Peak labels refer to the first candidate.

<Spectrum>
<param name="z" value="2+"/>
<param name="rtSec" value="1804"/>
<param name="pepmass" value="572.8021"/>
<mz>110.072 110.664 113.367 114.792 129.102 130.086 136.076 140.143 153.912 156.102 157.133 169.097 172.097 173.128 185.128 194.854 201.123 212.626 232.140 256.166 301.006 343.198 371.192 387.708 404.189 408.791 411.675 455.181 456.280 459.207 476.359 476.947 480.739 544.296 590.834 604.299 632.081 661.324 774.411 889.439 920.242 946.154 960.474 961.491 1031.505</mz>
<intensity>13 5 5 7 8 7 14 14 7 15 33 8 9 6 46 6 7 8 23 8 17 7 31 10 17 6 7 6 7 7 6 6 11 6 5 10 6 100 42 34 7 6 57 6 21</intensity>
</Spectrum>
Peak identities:
y(2)	232.14
y(4)	404.19
y(5)	604.30
y(6)	661.32
y(7)	774.41
y(7)++	387.71
y(8)	889.44
y(9)	960.47
y(9)++	480.74
y(10)	1031.51
b(2)	185.13
b(3)	256.17
b(4)	371.19
a(2)	157.13
a(4)	343.20
Rank 1: LAADIGK(+72.02)GDGR
Confidence: 0.90
Mods: lactylation on K7
Matched intensity: 65%
Bonds covered: 8 of 10
Protein match: ADP/ATP translocase (LOC113203461, A0A6J1S5C5)
Position in protein: 142-152
Order taken from the database: G8-D9, G10-R11

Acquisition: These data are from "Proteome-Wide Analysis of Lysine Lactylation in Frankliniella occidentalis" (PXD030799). The specimen is from Frankliniella sp. BIOUG14947-G11. Conditions of this sample: material: whole insect; extract: anti-lactyllysine immunoaffinity enrichment. Digestion enzyme: trypsin. Instrument used: Q Exactive HF. Fragmentation used: HCD.